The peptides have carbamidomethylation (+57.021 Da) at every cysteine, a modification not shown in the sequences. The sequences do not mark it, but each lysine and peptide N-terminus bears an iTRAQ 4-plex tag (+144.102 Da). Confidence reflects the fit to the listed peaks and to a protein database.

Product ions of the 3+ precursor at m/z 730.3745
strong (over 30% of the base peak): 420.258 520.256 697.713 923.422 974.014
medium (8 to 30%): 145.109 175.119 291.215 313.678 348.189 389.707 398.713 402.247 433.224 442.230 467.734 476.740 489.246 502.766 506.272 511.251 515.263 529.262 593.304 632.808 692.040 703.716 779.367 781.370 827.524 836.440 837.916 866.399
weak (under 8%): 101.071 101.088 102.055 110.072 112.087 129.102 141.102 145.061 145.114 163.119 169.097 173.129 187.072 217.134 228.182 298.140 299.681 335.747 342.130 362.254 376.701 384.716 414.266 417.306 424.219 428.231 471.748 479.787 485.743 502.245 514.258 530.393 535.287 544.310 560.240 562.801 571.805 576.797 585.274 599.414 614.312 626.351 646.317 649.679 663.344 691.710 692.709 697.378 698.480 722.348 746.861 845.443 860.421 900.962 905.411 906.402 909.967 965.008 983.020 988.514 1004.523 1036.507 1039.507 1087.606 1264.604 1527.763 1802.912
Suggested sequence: KIS[Phospho]VEMEGQRQDEK
Probability correct: 99%
PTMs: phosphorylation on S3 | Chemical formula: C80[13C]9H154N24[15N]3O32PS | Mass error: +4.2 ppm | Intensity explained: 45% | Cleavages seen: 9 of 13 | Species: Mus musculus
What each peak is: 291.215 -> y1+ | 420.258 -> y2+ | 535.287 -> y3+ | 663.344 -> y4+ | 1004.523 -> y7+ | 502.766 -> y7++ | 1264.604 -> y9+ | 632.808 -> y9++ | 746.861 -> y11++ | 417.306 -> b1+ | 530.393 -> b2+ | 593.304 -> b7++ | 402.247 -> y2-H2O+ | 646.317 -> y4-NH3+ | 781.370 -> y12-H3PO4++ | 837.916 -> y13-H3PO4++ | 599.414 -> b3-H3PO4+ | 698.480 -> b4-H3PO4+ | 827.524 -> b5-H3PO4+ | 414.266 -> b5-H3PO4++ | 1039.507 -> b6-NH3+ | 479.787 -> b6-H3PO4++ | 520.256 -> b6-NH3++ | 1087.606 -> b7-H3PO4+ | 544.310 -> b7-H3PO4++ | 836.440 -> b12-H3PO4++ | 900.962 -> b13-H3PO4++ | 697.713 -> prec-H3PO4+++ | 187.072 -> EG internal | 101.071 -> Imm-Q | 102.055 -> Imm-E | 112.087 -> Imm-R-NH3 | 145.109 -> tag ion

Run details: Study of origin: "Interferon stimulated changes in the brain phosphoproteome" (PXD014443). Material from Mus musculus was analysed. Experimental condition: material: primary astrocytes; extract: singly phosphorylated peptides; fraction: 2. The peptides come from proteins digested with trypsin. These spectra were measured on Q Exactive.